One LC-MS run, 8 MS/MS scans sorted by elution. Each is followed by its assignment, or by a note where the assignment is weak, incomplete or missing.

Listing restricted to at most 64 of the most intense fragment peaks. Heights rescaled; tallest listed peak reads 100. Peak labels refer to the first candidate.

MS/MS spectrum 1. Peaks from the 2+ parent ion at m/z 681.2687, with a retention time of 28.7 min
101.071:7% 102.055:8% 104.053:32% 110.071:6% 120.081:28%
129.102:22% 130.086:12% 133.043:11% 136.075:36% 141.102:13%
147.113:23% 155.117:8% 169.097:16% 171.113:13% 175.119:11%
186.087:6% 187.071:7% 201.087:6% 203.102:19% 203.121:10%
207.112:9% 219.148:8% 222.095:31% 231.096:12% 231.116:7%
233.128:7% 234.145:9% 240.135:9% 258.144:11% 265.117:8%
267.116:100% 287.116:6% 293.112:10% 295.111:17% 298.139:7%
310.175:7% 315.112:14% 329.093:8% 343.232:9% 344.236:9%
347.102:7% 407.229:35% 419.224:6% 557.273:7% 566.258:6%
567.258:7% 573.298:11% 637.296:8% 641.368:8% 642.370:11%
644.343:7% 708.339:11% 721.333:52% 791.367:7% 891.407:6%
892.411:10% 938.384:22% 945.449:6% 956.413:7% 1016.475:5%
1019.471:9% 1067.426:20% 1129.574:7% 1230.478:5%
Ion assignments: -
Putative peptide: unknown
Observed mass: 1360.523 Da

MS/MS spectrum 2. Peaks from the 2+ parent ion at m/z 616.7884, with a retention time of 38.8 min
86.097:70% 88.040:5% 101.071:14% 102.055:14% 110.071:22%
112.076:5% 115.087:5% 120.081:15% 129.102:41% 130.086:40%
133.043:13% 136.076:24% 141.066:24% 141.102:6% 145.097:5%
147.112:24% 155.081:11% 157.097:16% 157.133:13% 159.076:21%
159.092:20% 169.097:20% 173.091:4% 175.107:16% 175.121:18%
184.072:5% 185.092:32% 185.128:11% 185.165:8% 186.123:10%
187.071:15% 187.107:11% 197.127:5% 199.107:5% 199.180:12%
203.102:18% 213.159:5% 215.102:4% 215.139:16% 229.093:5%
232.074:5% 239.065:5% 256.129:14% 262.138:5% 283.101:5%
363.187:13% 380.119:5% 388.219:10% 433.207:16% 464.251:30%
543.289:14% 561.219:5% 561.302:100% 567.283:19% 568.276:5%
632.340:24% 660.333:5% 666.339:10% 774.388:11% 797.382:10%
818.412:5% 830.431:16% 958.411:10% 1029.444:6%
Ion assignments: 129.102 y1-18; 130.086 y1-17; 185.092 b2-18; 147.112 y1; 567.283 y5; 203.102 b2; 175.107 a2; 120.081 imm F; 256.129 b3-18; 363.187 y3; 133.043 imm C(cam); 666.339 y6; 797.382 y7; 262.138 y2; 88.040 imm D
Putative peptide: TTAC[Carbamidomethyl]MVGFTDK selected as M+2 (probable, 90%)
Observed mass: 1231.562 Da (M+2 peak)
Order taken from the database: A3-C4, G7-F8

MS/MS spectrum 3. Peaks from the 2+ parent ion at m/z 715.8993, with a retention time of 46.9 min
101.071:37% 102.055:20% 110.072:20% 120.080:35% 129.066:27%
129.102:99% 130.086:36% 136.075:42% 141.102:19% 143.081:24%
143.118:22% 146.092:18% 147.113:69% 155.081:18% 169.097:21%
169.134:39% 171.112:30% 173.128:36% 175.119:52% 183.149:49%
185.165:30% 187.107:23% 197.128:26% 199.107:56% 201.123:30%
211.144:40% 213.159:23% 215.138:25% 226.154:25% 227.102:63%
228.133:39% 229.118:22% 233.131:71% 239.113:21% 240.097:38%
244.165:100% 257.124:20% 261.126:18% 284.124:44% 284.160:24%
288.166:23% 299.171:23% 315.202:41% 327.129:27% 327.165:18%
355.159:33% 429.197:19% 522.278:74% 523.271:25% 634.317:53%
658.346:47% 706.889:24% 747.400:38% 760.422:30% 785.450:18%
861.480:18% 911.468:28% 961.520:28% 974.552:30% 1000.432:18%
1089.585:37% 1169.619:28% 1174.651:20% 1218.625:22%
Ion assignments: 129.102 y1-18; 147.113 y1; 634.317 y6; 183.149 a2; 658.346 y13^2; 211.144 b2; 747.400 y7; 101.071 imm Q; 1089.585 y11; 130.086 y1-17; 961.520 y9; 1218.625 y12; 102.055 imm E
Putative peptide: LPEGATLLSNTGQK selected as M+2 (probable, 90%); or QQSITISGASTLPK (unlikely, 5%)
More than one peptide fits the precursor and some of the fragments.
Observed mass: 1429.784 Da (M+2 peak)
Order taken from the database: G4-A5, T6-L7, S9-Q13

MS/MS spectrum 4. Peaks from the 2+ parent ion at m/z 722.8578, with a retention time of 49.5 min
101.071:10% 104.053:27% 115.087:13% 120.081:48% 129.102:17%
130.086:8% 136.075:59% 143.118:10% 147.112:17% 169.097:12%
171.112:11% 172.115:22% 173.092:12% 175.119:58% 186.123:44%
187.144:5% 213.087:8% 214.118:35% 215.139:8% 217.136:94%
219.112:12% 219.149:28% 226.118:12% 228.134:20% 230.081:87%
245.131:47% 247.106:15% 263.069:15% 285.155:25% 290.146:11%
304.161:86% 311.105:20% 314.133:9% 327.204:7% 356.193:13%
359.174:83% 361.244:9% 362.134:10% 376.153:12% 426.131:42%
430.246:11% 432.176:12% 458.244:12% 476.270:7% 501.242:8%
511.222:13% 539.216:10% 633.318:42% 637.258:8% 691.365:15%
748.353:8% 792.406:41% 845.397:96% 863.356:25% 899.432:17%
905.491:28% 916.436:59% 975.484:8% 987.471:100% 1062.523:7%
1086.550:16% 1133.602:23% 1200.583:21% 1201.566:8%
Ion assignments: 136.075 imm Y; 426.131 b3; 792.406 y7; 905.491 y8; 104.053 imm M; 1133.602 y10; 311.105 b2; 147.112 y1; 129.102 y1-18; 691.365 y6; 247.106 b2-64; 511.222 a4; 101.071 imm Q; 539.216 b4; 362.134 b3-64; 361.244 y3; 130.086 y1-17; 476.270 y4
Putative peptide: YM[Oxidation]DLITSQDTLK selected as M+1 (confident, 99%)
Observed mass: 1443.701 Da (M+1 peak)
Order taken from the database: Y1-M2, S7-Q8, T10-L11

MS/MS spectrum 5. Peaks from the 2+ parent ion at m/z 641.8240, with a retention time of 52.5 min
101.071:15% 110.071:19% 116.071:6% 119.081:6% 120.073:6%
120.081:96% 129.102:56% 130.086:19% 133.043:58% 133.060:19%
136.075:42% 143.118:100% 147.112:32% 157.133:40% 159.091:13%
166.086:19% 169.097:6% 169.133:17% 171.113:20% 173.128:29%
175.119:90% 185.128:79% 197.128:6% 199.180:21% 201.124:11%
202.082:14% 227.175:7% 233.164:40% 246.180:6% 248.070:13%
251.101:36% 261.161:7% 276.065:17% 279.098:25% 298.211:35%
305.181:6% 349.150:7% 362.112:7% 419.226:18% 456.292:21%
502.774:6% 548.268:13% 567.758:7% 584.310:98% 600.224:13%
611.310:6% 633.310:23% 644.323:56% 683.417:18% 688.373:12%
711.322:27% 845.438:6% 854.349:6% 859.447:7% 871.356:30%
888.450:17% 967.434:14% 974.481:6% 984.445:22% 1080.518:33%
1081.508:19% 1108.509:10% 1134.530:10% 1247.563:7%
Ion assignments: 185.128 b2; 133.043 imm C(cam); 129.102 y1-18; 136.075 imm Y; 157.133 a2; 298.211 b3; 147.112 y1; 871.356 y7; 711.322 y6; 984.445 y8; 130.086 y1-17; 419.226 y4; 548.268 y5; 305.181 y3
Putative peptide: IALLC[Carbamidomethyl]YENGTK selected as M+1 (probable, 90%)
Observed mass: 1281.633 Da (M+1 peak)
Order taken from the database: I1-A2, G9-T10

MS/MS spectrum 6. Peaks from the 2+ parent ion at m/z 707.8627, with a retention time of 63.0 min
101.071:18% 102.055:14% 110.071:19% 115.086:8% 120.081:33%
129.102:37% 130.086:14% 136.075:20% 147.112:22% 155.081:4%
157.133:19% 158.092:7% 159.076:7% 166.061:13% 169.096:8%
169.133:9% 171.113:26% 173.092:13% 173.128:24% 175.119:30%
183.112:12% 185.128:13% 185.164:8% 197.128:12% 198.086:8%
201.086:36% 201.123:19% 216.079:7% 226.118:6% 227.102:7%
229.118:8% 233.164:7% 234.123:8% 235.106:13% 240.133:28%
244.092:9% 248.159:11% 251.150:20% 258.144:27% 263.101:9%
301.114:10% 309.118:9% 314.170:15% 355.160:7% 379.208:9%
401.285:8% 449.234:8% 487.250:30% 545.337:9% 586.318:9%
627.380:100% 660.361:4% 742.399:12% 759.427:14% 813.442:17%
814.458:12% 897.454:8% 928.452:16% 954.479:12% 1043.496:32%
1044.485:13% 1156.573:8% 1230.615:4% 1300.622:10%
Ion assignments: 627.380 y5; 1043.496 y9; 175.119 y1; 240.133 b3-18; 258.144 b3; 171.113 b2; 813.442 y7; 102.055 imm E; 742.399 y6; 1300.622 y12; 1156.573 y10; 401.285 y3; 158.092 y1-17
Putative peptide: IGSLDDADPELLR selected as M+1 (confident, 99%)
Observed mass: 1413.711 Da (M+1 peak)
Order taken from the database: P9-E10

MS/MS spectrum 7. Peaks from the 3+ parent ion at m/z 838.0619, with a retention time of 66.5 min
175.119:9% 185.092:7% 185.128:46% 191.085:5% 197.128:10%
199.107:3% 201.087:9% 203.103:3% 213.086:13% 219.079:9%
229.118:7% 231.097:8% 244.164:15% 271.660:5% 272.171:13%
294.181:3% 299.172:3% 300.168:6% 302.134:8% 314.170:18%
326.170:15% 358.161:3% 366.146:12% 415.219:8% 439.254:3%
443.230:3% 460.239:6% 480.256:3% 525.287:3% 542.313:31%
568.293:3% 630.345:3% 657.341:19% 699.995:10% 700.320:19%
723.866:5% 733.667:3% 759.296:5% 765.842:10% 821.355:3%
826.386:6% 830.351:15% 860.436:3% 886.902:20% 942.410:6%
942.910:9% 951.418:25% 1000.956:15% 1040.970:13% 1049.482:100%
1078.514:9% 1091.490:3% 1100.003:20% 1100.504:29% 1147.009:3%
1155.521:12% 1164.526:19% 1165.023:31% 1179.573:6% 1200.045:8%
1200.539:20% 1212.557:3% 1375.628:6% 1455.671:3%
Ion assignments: -
Putative peptide: no confident match
Observed mass: 2511.164 Da

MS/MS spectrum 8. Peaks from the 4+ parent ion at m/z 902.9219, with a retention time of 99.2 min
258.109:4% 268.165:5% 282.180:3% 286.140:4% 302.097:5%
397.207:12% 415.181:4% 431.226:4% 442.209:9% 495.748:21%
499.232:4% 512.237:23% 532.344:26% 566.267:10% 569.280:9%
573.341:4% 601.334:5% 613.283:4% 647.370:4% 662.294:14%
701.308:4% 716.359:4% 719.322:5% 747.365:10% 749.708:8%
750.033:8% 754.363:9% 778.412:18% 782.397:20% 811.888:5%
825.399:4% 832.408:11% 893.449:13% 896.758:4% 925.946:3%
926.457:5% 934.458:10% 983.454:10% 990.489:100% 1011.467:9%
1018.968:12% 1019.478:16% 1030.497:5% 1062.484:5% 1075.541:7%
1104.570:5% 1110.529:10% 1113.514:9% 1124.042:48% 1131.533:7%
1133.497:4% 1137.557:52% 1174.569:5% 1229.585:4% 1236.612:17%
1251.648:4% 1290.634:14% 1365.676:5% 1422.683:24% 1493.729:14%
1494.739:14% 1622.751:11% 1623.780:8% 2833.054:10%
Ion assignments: 990.489 y8; 1137.557 y9; 1124.042 y20^2; 1422.683 y12; 512.237 int. PLADD; 495.748 y8^2; 778.412 y6; 1236.612 y10; 1019.478 y18^2 M+1; 662.294 b6; 1494.739 y13 M+1; 1493.729 y13; 893.449 y7; 397.207 int. PLAD; 1018.968 y18^2; 832.408 b8; 1622.751 y14; 747.365 y13^2; 983.454 y17^2; 569.280 y9^2; 442.209 b4; 749.708 y20^3; 302.097 int. DDA; 1365.676 y11; 719.322 b7; 811.888 y14^2; 601.334 int. PLGYGI; 1174.569 y21^2; 268.165 int. PLG; 499.232 b5; 1229.585 y22-18^2; 1133.497 b11; 286.140 int. GID; 701.308 b7-18; 258.109 int. EAG; 431.226 int. PLGY; 415.181 int. IDDA; 925.946 y16^2; 282.180 int. PLA
Putative peptide: AC[Carbamidomethyl]PLGYGIDDAQTPLADDIEAGEVFPDM[Oxidation]DQK[Trimethyl]AK (likely, 75%); or AC[Carbamidomethyl]PLGYGIDDAQTPLADDIEAGEVFPDM[Oxidation]DQKAK[Trimethyl] (unlikely, 5%); or anything else (unlikely, 20%)
Positional isomers that this scan does not fully resolve.
Observed mass: 3607.658 Da

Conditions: Material from Phaeocystis antarctica was analysed. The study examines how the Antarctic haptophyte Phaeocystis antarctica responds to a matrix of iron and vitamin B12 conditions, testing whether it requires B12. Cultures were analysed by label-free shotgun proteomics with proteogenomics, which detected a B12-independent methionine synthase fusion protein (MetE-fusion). Digestion was done with trypsin. Recorded on Q Exactive.